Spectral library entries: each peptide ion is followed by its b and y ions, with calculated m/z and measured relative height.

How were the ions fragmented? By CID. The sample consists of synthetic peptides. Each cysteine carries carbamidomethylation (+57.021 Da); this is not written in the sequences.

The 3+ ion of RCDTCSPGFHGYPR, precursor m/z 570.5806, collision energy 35
175.119 | 0.04 (y1);
246.632 | 0.02 (y4++);
267.110 | 0.05 (b4++);
272.172 | 0.11 (y2);
315.161 | 0.37 (y5++);
317.139 | 0.03 (b2);
347.126 | 0.01 (b5++);
388.696 | 0.11 (y6++);
390.642 | 0.02 (b6++);
417.206 | 0.07 (y7++);
432.166 | 0.27 (b3);
435.235 | 0.13 (y3);
439.168 | 0.05 (b7++);
465.733 | 0.95 (y8++);
467.679 | 0.06 (b8++);
492.257 | 1.00 (y4);
509.249 | 0.15 (y9++);
533.214 | 0.15 (b4);
541.213 | 0.08 (b9++);
589.264 | 0.06 (y10++);
609.743 | 0.43 (b10++);
629.315 | 0.56 (y5);
638.253 | 0.22 (b11++);
639.788 | 0.28 (y11++);
693.244 | 0.13 (b5);
697.301 | 0.05 (y12++);
719.785 | 0.22 (b12++);
768.311 | 0.04 (b13++);
776.384 | 0.11 (y6);
777.317 | 0.11 (y13++);
780.276 | 0.55 (b6);
833.405 | 0.18 (y7);
877.329 | 0.01 (b7);
930.458 | 0.29 (y8);
934.351 | 0.22 (b8);
1017.490 | 0.06 (y9);
1081.419 | 0.30 (b9)

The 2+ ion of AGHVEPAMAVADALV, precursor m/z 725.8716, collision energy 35
231.170 | 0.01 (y2);
482.239 | 0.05 (b10++);
488.271 | 0.02 (y5);
494.236 | 0.03 (b5);
517.758 | 0.02 (b11++);
575.271 | 0.10 (b12++);
587.340 | 0.02 (y6);
591.289 | 0.02 (b6);
610.790 | 0.81 (b13++);
658.377 | 0.05 (y7);
662.326 | 0.02 (b7);
667.332 | 1.00 (b14++);
690.353 | 0.02 (y14++);
793.366 | 0.03 (b8);
864.403 | 0.04 (b9);
957.507 | 0.02 (y10);
963.472 | 0.08 (b10);
1034.509 | 0.04 (b11);
1149.536 | 0.02 (b12);
1220.573 | 0.08 (b13)

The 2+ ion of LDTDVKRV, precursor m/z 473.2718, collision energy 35
229.118 | 0.09 (b2);
251.179 | 0.10 (y4++);
274.187 | 0.07 (y2);
308.692 | 0.02 (y5++);
330.166 | 0.03 (b3);
359.216 | 1.00 (y6++);
402.282 | 0.16 (y3);
414.732 | 0.16 (b7++);
416.730 | 0.27 (y7++);
445.193 | 0.06 (b4);
501.351 | 0.20 (y4);
544.261 | 0.04 (b5);
616.378 | 0.13 (y5);
717.425 | 0.19 (y6);
832.452 | 0.05 (y7)

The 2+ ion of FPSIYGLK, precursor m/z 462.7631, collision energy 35
147.113 | 0.02 (y1);
245.128 | 0.38 (b2);
260.197 | 0.15 (y2);
317.218 | 0.06 (y3);
332.160 | 0.06 (b3);
445.245 | 0.17 (b4);
480.282 | 0.17 (y4);
593.366 | 0.08 (y5);
665.329 | 0.63 (b6);
680.398 | 1.00 (y6);
777.451 | 0.35 (y7);
778.413 | 0.19 (b7)

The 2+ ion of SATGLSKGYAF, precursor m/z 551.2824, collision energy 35
166.086 | 0.19 (y1);
237.123 | 0.24 (y2);
260.124 | 0.04 (b3);
293.155 | 0.02 (y5++);
393.213 | 0.04 (y7++);
421.724 | 0.04 (y8++);
430.230 | 0.20 (b5);
433.224 | 0.06 (b9++);
457.208 | 0.07 (y4);
468.743 | 0.31 (b10++);
472.248 | 1.00 (y9++);
507.766 | 0.41 (y10++);
517.262 | 0.07 (b6);
585.303 | 0.11 (y5);
645.357 | 0.11 (b7);
672.335 | 0.48 (y6);
702.378 | 0.04 (b8);
785.419 | 0.09 (y7);
842.441 | 0.22 (y8);
865.441 | 0.54 (b9);
936.479 | 0.93 (b10);
943.488 | 0.17 (y9)

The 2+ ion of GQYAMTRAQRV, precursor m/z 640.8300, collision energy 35
349.151 | 0.20 (b3);
365.720 | 0.20 (y6++);
402.246 | 0.07 (y3);
420.188 | 0.13 (b4);
466.758 | 0.13 (y8++);
473.283 | 0.33 (y4);
548.290 | 0.07 (y9++);
551.228 | 0.07 (b5);
582.291 | 1.00 (b10++);
612.319 | 0.13 (y10++);
808.377 | 0.20 (b7);
879.414 | 0.07 (b8);
1007.473 | 0.20 (b9)

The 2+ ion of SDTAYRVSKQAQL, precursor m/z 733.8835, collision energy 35
260.160 | 0.03 (y2);
304.114 | 0.02 (b3);
331.198 | 0.03 (y3);
375.151 | 0.02 (b4);
459.256 | 0.06 (y4);
504.759 | 0.01 (b9++);
538.214 | 0.05 (b5);
546.812 | 0.03 (y9++);
568.788 | 0.06 (b10++);
582.330 | 0.04 (y10++);
587.351 | 0.13 (y5);
604.307 | 0.10 (b11++);
632.854 | 1.00 (y11++);
668.336 | 0.31 (b12++);
674.383 | 0.31 (y6);
690.367 | 0.08 (y12++);
694.315 | 0.21 (b6);
773.452 | 0.06 (y7);
793.384 | 0.19 (b7);
880.416 | 0.31 (b8);
929.553 | 0.06 (y8);
1008.511 | 0.35 (b9);
1092.616 | 0.04 (y9);
1136.569 | 0.17 (b10);
1163.653 | 0.02 (y10);
1207.607 | 0.17 (b11)

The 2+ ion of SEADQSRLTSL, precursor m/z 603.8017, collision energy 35
217.082 | 0.20 (b2);
219.134 | 0.45 (y2);
288.119 | 0.08 (b3);
320.182 | 0.13 (y3);
387.672 | 0.01 (b7++);
403.146 | 0.13 (b4);
433.266 | 0.13 (y4);
444.215 | 0.05 (b8++);
460.246 | 0.01 (y8++);
494.738 | 0.32 (b9++);
495.764 | 0.22 (y9++);
531.205 | 0.11 (b5);
538.254 | 0.51 (b10++);
560.286 | 0.03 (y10++);
589.367 | 0.15 (y5);
618.237 | 0.04 (b6);
676.399 | 0.32 (y6);
774.338 | 0.34 (b7);
804.457 | 0.20 (y7);
887.422 | 0.48 (b8);
919.484 | 0.20 (y8);
988.469 | 1.00 (b9);
990.521 | 0.38 (y9);
1075.501 | 0.06 (b10)